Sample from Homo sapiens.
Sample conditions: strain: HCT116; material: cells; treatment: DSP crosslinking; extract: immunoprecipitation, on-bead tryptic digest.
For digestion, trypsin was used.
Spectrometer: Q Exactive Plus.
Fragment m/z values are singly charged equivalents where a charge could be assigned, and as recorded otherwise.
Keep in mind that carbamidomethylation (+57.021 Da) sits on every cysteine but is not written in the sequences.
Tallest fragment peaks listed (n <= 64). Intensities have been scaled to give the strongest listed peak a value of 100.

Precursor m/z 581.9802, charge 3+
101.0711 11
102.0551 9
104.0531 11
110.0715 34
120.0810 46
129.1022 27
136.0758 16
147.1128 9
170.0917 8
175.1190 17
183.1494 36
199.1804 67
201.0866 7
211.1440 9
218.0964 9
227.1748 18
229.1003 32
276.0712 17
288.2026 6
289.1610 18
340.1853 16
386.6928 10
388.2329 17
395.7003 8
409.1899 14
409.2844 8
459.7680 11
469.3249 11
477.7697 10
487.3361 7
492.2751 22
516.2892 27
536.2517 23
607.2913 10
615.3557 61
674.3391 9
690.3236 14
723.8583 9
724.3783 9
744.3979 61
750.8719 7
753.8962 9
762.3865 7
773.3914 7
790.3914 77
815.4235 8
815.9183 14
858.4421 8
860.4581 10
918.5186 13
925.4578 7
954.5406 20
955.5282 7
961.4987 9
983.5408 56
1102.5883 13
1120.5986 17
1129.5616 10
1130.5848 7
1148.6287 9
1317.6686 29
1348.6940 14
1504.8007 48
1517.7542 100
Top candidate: IIAELNETWEEKLR
Probability correct: 0.99
Modifications: none
Formula: C78H126N20O25
Theoretical neutral mass: 1742.9203 Da
Intensity explained: 23%
Cleavages seen: 8 of 13
Order not fixed by the main ion series: L5-E7, W9-K12
Peak assignments:
immonium E 102.0551
y1+ 175.1190
a2+ 199.1804
b2+ 227.1748
y2+ 288.2026
y11++ 723.8583
y12-NH3++ 750.8719
y13++ 815.9183
y6+ 860.4581
y7+ 961.4987
y10+ 1317.6686
y12+ 1517.7542